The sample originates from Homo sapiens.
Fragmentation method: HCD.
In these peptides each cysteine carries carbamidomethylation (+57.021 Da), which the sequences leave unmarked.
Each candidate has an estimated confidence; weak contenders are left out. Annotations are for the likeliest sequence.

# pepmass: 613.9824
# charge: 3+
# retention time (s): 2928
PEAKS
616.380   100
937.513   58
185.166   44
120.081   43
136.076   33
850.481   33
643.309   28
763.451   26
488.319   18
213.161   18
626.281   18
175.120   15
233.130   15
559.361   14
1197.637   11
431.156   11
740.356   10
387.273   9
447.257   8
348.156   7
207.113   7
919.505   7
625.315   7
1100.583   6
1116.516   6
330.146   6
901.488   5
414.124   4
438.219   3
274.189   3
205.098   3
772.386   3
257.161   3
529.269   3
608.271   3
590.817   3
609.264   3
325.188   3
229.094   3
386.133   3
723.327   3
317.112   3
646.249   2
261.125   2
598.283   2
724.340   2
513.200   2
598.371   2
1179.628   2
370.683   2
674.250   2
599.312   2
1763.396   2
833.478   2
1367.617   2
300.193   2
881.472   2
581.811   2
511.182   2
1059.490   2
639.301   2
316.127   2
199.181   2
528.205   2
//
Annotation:
| m/z | ion |
|---|---|
| 175.120 | y1 +R |
| 274.189 | y2 +V |
| 387.273 | y3 +L |
| 488.319 | y4 +T |
| 559.361 | y5 +A |
| 616.380 | y6 +G |
| 763.451 | y7 +F |
| 850.481 | y8 +S |
| 937.513 | y9 +S |
| 1100.583 | y10 +Y |
| 1197.637 | y11 +P |
| 599.312 | y11++ |
| 213.161 | b2 +LV |
| 300.193 | b3 +S |
| 529.269 | b5 +DN |
| 643.309 | b6 +N |
| 740.356 | b7 +P |
| 257.161 | y2-NH3 |
| 598.371 | y6-H2O |
| 919.505 | y9-H2O |
| 1179.628 | y11-H2O |
| 626.281 | b6-NH3 |
| 723.327 | b7-NH3 |
| 1059.490 | b10-H2O |
| 185.166 | a2 |
| 205.098 | int(FG) |
| 229.094 | int(NN) |
| 233.130 | int(PY-CO) |
| 261.125 | int(PY) |
| 317.112 | int(SDN) |
| 330.146 | int(PYS-H2O) |
| 348.156 | int(PYS) |
| 431.156 | int(SDNN) |
| 120.081 | imm(F) |
| 136.076 | imm(Y) |
Possible identities:
* LVSDNNPYSSFGATLVR (prob. 99%)
Mods: none
Elemental formula: C81H126N22O27
Precursor mass error: +4.9 ppm
Matched intensity: 86%
Bond coverage: 14 of 16
Species: Homo sapiens